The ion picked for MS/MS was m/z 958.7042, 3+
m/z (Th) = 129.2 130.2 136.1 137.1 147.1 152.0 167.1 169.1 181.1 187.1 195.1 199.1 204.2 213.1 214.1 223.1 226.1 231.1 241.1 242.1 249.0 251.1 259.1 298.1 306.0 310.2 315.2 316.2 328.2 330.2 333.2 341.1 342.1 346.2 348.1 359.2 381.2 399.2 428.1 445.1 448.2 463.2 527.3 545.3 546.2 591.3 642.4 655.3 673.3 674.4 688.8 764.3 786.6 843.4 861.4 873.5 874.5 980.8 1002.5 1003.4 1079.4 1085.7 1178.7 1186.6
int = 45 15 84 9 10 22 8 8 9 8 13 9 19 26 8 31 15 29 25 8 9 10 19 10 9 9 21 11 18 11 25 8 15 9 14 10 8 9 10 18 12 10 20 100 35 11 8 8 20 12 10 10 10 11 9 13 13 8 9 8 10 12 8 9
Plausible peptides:
1. EESYESSGEHES[Phospho]LT[Phospho]M[Oxidation]ESLKPDEGK, probability 15%
2. EESYES[Phospho]SGEHES[Phospho]LTM[Oxidation]ESLKPDEGK, probability 15%
3. EESYES[Phospho]SGEHESLT[Phospho]M[Oxidation]ESLKPDEGK, probability 15%
4. EESYESS[Phospho]GEHES[Phospho]LTM[Oxidation]ESLKPDEGK, probability 10%
These differ only in where the modification sits.
Neutral mass: 2873.091 Da
Identified fragments (first sequence):
  129.2 y1-H2O
  136.1 imm. Y
  147.1 y1
  167.1 y3^2
  187.1 y2-NH3
  204.2 y2
  231.1 a2
  241.1 b2-H2O
  259.1 b2
  315.2 y3-H2O
  328.2 b3-H2O
  333.2 y3
  346.2 b3
  448.2 y4
  527.3 y5-H2O
  545.3 y5
  546.2 y5 M+1
  655.3 y6-H2O
  673.3 y6
  873.5 y8
  1002.5 y9

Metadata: The sample analysed here came from Mus musculus. Acquired on Orbitrap Fusion Lumos. Expect fragment mass errors of up to 0.5 m/z.